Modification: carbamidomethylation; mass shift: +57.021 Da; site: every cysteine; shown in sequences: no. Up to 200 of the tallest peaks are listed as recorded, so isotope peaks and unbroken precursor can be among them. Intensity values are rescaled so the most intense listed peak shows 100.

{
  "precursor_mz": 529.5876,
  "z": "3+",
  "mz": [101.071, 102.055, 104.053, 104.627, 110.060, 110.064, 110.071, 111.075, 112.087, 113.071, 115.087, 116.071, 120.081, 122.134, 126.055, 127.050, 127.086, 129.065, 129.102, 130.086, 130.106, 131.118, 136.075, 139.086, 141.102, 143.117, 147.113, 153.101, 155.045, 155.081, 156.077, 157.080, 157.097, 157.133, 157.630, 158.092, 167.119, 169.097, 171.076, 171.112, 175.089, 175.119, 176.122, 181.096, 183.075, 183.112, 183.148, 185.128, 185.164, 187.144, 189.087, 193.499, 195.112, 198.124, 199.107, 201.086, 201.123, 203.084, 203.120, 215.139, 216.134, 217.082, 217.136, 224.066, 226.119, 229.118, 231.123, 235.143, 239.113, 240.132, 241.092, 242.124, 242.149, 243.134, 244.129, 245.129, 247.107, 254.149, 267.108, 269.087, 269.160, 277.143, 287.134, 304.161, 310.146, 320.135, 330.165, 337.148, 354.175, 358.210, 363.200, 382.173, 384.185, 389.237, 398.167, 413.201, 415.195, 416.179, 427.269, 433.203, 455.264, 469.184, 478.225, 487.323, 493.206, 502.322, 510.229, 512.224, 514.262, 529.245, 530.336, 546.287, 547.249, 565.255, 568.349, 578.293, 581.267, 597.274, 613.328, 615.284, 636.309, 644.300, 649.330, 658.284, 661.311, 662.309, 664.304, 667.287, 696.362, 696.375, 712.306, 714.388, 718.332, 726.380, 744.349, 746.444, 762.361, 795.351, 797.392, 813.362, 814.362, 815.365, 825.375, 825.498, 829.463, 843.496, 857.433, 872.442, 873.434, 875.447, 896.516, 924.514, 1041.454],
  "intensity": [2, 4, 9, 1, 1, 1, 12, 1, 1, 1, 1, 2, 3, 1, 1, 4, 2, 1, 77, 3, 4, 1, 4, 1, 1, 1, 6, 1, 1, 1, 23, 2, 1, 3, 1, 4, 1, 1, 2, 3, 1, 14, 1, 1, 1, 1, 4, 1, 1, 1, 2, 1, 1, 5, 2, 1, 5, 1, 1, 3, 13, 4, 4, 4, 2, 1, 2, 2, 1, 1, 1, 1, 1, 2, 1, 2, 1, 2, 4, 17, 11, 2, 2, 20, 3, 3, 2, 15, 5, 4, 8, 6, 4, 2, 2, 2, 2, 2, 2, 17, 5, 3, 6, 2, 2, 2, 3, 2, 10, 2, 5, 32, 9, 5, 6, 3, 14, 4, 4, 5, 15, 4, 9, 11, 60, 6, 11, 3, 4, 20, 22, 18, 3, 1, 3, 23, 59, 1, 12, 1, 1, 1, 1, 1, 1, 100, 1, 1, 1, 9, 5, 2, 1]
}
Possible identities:
  N[Deamidated]KHEAMITDLEER (moderate)
Measured neutral mass: 1585.741 Da
Fragment matches: y_1 175.119; y_2 304.161; y_3 433.203; y_4 546.287; y_5 661.311; y_6 762.361; y_7 875.447; b_2 244.129; b_4 510.229; b_5 581.267; b_6 712.306; b_7 2+ 413.201; y_1-NH3 158.092; y_2-NH3 287.134; y_3-H2O 415.195; y_3-NH3 416.179; y_6-H2O 744.349; y_7-H2O 857.433; b_2-H2O 226.119; b_4-NH3 493.206; b_4-NH3 2+ 247.107; a_2 216.134; int ITD 330.165; int HEAM 469.184; immonium E 102.055; immonium M 104.053; immonium H 110.071; immonium R-NH3 112.087; immonium H 13C 111.075; y_1 13C 176.122; a_2 13C 217.136; y_5 13C 662.309

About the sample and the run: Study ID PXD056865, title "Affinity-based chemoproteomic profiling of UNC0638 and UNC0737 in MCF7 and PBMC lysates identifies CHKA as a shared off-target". The biological material was derived from Homo sapiens. Sample conditions: strain: peripheral blood mononuclear cells; material: whole cell lysate; extract: affinity pull-down on immobilised UNC0965 (biotinylated UNC0638). The proteins underwent trypsin digestion. Mass spectrometer: Q Exactive. The software merged each recognised isotope cluster into one peak at charge 1.